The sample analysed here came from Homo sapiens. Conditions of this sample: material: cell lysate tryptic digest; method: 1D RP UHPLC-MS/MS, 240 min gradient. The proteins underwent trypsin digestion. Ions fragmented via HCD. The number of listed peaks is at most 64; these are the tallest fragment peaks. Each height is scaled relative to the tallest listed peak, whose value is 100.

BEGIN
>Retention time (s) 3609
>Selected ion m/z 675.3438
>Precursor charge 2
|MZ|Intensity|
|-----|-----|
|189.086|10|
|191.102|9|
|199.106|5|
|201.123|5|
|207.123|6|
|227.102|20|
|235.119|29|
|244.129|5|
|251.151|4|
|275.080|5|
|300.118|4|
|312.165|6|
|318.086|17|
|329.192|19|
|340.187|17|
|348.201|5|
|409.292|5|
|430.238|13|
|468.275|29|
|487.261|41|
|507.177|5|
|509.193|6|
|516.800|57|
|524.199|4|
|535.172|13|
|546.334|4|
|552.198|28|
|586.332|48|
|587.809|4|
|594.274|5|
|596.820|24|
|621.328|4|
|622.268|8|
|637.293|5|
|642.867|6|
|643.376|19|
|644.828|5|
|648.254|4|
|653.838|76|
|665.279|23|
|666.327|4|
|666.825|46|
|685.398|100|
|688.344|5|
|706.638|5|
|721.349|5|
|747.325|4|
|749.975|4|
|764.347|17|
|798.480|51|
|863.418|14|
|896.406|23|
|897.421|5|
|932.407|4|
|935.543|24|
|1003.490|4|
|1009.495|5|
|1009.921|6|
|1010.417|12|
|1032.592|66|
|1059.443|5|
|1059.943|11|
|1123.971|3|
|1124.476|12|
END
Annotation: 329.192 = y3, 430.238 = y4, 487.261 = y5, 586.332 = y6, 685.398 = y7, 798.480 = y8, 935.543 = y9, 468.275 = y9(2+), 1032.592 = y10, 516.800 = y10(2+), 596.820 = y11(2+), 318.086 = b2, 552.198 = b4, 665.279 = b5, 764.347 = b6, 863.418 = b7, 312.165 = y3-NH3, 587.809 = y11-H2O(2+), 535.172 = b4-NH3, 648.254 = b5-NH3, 747.325 = b6-NH3, 524.199 = a4, 666.327 = prec-H2O(2+), 666.825 = prec-NH3(2+), 199.106 = int. TP, 207.123 = int. PH-CO, 235.119 = int. PH, 251.151 = int. HI, 348.201 = int. PHI, 546.334 = int. PHIVV
Assignment: [Carbamyl]-NC[Carbamidomethyl]PHIVVGTPGR 0.99
Mods: carbamylation on the N-terminus and carbamidomethylation on C2; Chemical formula: C56H92N20O17S; Calculated monoisotopic mass: 1348.6670 Da; Explained intensity: 68%; Residues the ladder does not order: P10-R12